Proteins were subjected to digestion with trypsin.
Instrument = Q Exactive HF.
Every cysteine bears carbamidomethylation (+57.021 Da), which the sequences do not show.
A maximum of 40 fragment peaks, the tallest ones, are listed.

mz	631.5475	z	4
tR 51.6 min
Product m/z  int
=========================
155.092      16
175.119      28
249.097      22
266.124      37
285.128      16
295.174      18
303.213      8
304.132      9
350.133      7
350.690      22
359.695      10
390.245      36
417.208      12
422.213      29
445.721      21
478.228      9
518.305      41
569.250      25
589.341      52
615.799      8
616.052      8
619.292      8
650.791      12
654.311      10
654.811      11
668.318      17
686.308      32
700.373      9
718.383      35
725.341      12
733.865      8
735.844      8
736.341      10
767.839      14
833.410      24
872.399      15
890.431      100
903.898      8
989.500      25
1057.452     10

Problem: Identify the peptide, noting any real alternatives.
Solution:
1. HQGVM[Oxidation]VGM[Oxidation]GQKDAYVGDEAQSKR - 98%

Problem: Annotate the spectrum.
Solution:
y1 175.119
b2-NH3 249.097
b2 266.124
b5²⁺ 285.128
y5²⁺ 295.174
y2 303.213
internal-GVM[Oxidation] 304.132
internal-DAY 350.133
y6-H2O²⁺ 350.690
y6²⁺ 359.695
y3 390.245
y7²⁺ 417.208
b4 422.213
y8²⁺ 445.721
internal-KDAY 478.228
y4 518.305
b5 569.250
y5 589.341
y17³⁺ 619.292
b12²⁺ 650.791
b6 668.318
b13²⁺ 686.308
y6-H2O 700.373
y6 718.383
b7 725.341
y13²⁺ 733.865
b14²⁺ 767.839
y7 833.410
y8 890.431
y9 989.500
b10 1057.452

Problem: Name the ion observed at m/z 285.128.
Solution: The ion at m/z 285.128 is b5²⁺, corresponding to the first 5 residues (HQGVM), charge 2+.